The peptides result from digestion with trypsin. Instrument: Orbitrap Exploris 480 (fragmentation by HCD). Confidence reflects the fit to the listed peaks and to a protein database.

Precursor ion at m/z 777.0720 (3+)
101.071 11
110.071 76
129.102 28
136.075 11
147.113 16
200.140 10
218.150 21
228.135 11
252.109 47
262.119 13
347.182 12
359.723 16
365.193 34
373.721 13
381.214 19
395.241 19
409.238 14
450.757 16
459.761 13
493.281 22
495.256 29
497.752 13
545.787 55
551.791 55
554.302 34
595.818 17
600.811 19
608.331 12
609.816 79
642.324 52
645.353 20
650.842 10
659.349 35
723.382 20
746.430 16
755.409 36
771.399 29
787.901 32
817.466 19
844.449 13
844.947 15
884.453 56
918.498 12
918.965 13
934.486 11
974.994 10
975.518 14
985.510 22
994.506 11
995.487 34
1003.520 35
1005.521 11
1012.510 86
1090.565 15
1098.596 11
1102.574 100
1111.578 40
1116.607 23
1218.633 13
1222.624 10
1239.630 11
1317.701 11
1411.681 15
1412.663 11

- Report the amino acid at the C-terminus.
  It is lysine (K).

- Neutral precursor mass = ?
  Subtract 1.00728 from the m/z and multiply the result by 3: 2328.194 Da.

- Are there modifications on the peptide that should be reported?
  Modifications to report: none.

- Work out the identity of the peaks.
  imm Q 101.07, imm H 110.07, y1-H2O 129.10, imm Y 136.08, y1 147.11, y2-H2O 200.14, y2 218.15, int(NI) 228.14, b2 252.11, int(FN) 262.12, b3-H2O 347.18, b3 365.19, b7++ 373.72, y3 381.21, b8++ 409.24, b9-H2O++ 450.76, b9++ 459.76, y4 495.26, y8-H2O++ 497.75, b11++ 545.79, b12-H2O++ 600.81, b12++ 609.82, y5 642.32, b13-NH3++ 650.84, b13++ 659.35, b14++ 723.38, b7 746.43, y6 755.41, p-NH3+++ 771.40, b15++ 787.90, b8 817.47, b16++ 844.45, b16++ isotope 844.95, y7 884.45, y17++ 918.97, b18++ 974.99, y8-H2O 994.51, y8-NH3 995.49, y8 1012.51, b11 1090.57, y9 1111.58, b12 1218.63, y10-NH3 1222.62, y10 1239.63, b13 1317.70, y12 1411.68

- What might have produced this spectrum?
  HNIKPGVATGDQVQEIFNYAK - near certain

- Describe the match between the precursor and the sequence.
  The m/z calculates to 777.0694, so the error is +3.4 ppm.

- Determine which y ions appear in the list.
  y1, y2, y3, y4, y5, y6, y7, y8, y9, y10, y12 and y17.